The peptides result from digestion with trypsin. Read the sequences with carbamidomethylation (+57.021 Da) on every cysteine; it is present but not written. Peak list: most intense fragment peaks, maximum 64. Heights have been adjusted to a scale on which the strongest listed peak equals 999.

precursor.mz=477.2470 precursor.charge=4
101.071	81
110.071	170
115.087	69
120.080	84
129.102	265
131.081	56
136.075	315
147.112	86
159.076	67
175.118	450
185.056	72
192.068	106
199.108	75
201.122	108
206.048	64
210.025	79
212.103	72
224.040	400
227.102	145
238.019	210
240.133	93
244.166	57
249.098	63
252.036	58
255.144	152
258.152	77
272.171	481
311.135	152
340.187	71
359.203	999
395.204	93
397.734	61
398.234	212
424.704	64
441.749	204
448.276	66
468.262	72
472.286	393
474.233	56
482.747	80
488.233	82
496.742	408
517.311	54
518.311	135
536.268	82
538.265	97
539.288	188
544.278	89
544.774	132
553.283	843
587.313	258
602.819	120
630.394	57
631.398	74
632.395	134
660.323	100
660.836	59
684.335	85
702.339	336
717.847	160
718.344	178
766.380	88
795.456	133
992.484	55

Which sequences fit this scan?
KEHKENPELVDDLSPR - 99%

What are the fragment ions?
110.071 -> imm H; 175.118 -> y1; 199.108 -> int. PE-CO; 201.122 -> int. LS; 212.103 -> int. NP; 227.102 -> int. PE; 240.133 -> b2-H2O; 255.144 -> y2-NH3; 272.171 -> y2; 340.187 -> int. PEL; 359.203 -> y3; 395.204 -> b3; 472.286 -> y4; 488.233 -> b8-NH3^2; 496.742 -> b8^2; 544.278 -> b9-H2O^2; 544.774 -> b9-NH3^2; 553.283 -> b9^2; 587.313 -> y5; 602.819 -> b10^2; 684.335 -> y6-H2O; 702.339 -> y6; 717.847 -> b12^2; 718.344 -> b12^2 iso1; 766.380 -> b6; 992.484 -> b8

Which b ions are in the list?
b3, b6, b8, b9, b10 and b12.

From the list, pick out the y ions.
y1, y2, y3, y4, y5 and y6.

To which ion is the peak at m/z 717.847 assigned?
m/z 717.847 is identified as b12^2, representing the first 12 residues (KEHKENPELVDD), charge 2+.